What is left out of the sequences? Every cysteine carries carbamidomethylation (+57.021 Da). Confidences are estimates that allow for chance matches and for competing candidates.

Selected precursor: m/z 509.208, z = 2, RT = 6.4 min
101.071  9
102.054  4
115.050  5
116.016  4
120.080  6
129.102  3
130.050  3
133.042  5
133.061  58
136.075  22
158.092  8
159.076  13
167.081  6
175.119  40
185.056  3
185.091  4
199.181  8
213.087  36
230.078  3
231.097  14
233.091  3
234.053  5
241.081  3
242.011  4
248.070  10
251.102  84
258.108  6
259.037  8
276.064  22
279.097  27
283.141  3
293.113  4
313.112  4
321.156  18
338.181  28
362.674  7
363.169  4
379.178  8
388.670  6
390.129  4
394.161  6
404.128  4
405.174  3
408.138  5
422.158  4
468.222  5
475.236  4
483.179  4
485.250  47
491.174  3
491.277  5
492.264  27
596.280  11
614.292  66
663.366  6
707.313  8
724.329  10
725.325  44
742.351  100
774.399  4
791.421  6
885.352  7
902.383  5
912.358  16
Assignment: DCQEFYR
Probability: 99%
Modified residues: only the fixed ones; Intensity explained: 53%; Bond coverage: 6 of 6; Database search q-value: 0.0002; Stretches of unproven order: none
Ions assigned:
101.071  9 <imm Q>
102.054  4 <imm E>
115.050  5 <unknown>
116.016  4 <unknown>
120.080  6 <imm F>
129.102  3 <unknown>
130.050  3 <unknown>
133.042  5 <imm C(cam)>
133.061  58 <unknown>
136.075  22 <imm Y>
158.092  8 <y1-NH3>
159.076  13 <unknown>
167.081  6 <unknown>
175.119  40 <y1>
185.056  3 <unknown>
185.091  4 <unknown>
199.181  8 <unknown>
213.087  36 <unknown>
230.078  3 <unknown>
231.097  14 <unknown>
233.091  3 <unknown>
234.053  5 <unknown>
241.081  3 <unknown>
242.011  4 <unknown>
248.070  10 <a2>
251.102  84 <unknown>
258.108  6 <internal QE>
259.037  8 <unknown>
276.064  22 <b2>
279.097  27 <unknown>
283.141  3 <unknown>
293.113  4 <unknown>
313.112  4 <unknown>
321.156  18 <y2-NH3>
338.181  28 <y2>
362.674  7 <y5-H2O²⁺>
363.169  4 <y5-NH3²⁺>
379.178  8 <unknown>
388.670  6 <unknown>
390.129  4 <unknown>
394.161  6 <unknown>
404.128  4 <b3>
405.174  3 <internal QEF>
408.138  5 <unknown>
422.158  4 <unknown>
468.222  5 <y3-NH3>
475.236  4 <unknown>
483.179  4 <unknown>
485.250  47 <y3>
491.174  3 <unknown>
491.277  5 <unknown>
492.264  27 <unknown>
596.280  11 <y4-H2O>
614.292  66 <y4>
663.366  6 <unknown>
707.313  8 <unknown>
724.329  10 <unknown>
725.325  44 <y5-NH3>
742.351  100 <y5>
774.399  4 <unknown>
791.421  6 <unknown>
885.352  7 <y6-NH3>
902.383  5 <y6>
912.358  16 <unknown>

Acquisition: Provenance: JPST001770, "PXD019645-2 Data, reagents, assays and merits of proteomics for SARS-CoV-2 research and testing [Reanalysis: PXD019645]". The digestion used trypsin. Spectra from Orbitrap Fusion Lumos.